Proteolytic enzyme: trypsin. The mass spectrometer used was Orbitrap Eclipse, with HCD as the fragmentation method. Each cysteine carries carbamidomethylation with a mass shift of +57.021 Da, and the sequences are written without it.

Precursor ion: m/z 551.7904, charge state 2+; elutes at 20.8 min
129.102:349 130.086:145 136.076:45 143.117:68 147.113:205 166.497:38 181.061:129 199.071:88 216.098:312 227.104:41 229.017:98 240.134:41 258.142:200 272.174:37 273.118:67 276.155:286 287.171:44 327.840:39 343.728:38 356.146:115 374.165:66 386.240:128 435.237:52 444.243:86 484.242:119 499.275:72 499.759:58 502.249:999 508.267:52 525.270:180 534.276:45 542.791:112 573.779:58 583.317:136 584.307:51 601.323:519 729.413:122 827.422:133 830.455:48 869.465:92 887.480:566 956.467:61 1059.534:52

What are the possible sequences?
SQGTKVPEEK
Est. probability: 99%
Next best: none

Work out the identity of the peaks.
129.102: y1-H2O; 130.086: y1-NH3; 147.113: y1; 199.071: b2-NH3; 216.098: b2; 227.104: PE internal; 258.142: y2-H2O; 273.118: b3; 276.155: y2; 287.171: GTK internal; 356.146: PEE internal; 374.165: b4; 386.240: GTKV internal; 435.237: y8-H2O++; 444.243: y8++; 484.242: b5-H2O; 499.275: y9-H2O++; 499.759: y9-NH3++; 502.249: y4; 508.267: y9++; 542.791: p-H2O++; 583.317: b6-H2O; 584.307: b6-NH3; 601.323: b6; 729.413: y6; 827.422: b8; 830.455: y7; 869.465: y8-H2O; 887.480: y8; 956.467: b9